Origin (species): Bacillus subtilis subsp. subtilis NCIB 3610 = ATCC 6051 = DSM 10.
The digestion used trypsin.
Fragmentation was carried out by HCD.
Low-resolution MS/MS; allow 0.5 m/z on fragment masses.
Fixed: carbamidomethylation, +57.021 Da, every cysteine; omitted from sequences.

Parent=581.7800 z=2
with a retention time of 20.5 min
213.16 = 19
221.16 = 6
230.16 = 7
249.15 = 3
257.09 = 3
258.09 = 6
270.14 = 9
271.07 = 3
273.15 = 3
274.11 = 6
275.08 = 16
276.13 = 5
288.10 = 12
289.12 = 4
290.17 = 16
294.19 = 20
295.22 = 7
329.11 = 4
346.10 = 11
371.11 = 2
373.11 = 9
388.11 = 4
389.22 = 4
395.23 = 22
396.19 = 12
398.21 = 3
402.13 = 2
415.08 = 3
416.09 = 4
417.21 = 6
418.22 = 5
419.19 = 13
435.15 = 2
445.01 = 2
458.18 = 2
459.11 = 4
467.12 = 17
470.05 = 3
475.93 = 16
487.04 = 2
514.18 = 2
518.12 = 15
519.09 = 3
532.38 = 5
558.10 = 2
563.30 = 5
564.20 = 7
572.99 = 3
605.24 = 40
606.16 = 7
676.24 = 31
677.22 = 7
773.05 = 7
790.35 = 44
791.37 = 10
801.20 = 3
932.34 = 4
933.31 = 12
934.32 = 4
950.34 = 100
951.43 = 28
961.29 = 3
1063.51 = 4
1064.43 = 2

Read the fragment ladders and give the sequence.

The neutral mass of the precursor (m/z 581.7800, 2+) is 1161.545 Da.

For the y series, read from the C-terminus and start from water plus a proton (19.018):
y2 290.17: +271.15 = a mass that would fit D + R
y3 419.19: +129.02 = E
y4 518.12: +98.93 = V
y5 605.24: +87.12 = S
y6 676.24: +71.00 = A
y7 790.35: +114.11 = N
y8 950.34: +159.99 = C(+57.02)
y9 1063.51: +113.17 = L/I
Whole peptide (MH+) minus the last y ion: 99.04 = V

b series | from N-terminus | start H+ (1.007):
b2 213.16: +212.15 = a mass that would fit D + P, or L/I + V
b3 373.11: +159.95 = C(+57.02)

From these steps alone: VLCNASVE[271.15]. L is written for L/I.

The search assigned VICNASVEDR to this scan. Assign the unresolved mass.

271.15 Da is DR, whose residues add up to 271.128.
The peptide's calculated mass is 1161.545 Da.

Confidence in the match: 0.99
Annotated peaks: 213.16 [b2], 273.15 [y2-NH3], 290.17 [y2], 294.19 [y5-H2O++], 373.11 [b3], 402.13 [y3-NH3], 419.19 [y3], 459.11 [a4], 475.93 [y8++], 518.12 [y4], 519.09 [y4 iso1], 605.24 [y5], 606.16 [y5 iso1], 676.24 [y6], 677.22 [y6 iso1], 790.35 [y7], 791.37 [y7 iso1], 932.34 [y8-H2O], 933.31 [y8-NH3], 934.32 [y8-NH3 iso1], 950.34 [y8], 951.43 [y8 iso1], 1063.51 [y9], 1064.43 [y9 iso1]